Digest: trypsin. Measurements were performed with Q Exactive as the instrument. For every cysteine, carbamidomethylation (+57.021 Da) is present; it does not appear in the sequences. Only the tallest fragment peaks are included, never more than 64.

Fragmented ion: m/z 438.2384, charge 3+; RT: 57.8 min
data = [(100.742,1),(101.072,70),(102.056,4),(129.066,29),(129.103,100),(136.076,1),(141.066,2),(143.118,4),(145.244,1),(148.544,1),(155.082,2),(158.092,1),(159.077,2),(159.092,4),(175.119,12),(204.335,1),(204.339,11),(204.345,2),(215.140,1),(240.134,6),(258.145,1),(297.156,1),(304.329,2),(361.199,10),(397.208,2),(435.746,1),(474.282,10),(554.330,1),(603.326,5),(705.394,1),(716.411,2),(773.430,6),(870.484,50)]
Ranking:
1) GAGEKPGLEIWR | very high
Error: -0.1 ppm
Explained intensity: 61%
Bonds covered: 8 of 11
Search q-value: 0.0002
Precursor neutral mass: 1311.693 Da
Ion assignments:
  101.072 a2
  870.484 y7
  129.066 b2
  175.119 y1
  361.199 y2
  474.282 y3
  240.134 int EK-H2O
  773.430 y6
  603.326 y4
  159.092 W immonium
  102.056 E immonium
  397.208 int PGLE
  716.411 y5
  155.082 int PG
  158.092 a3
  258.145 int EK
  435.746 y7++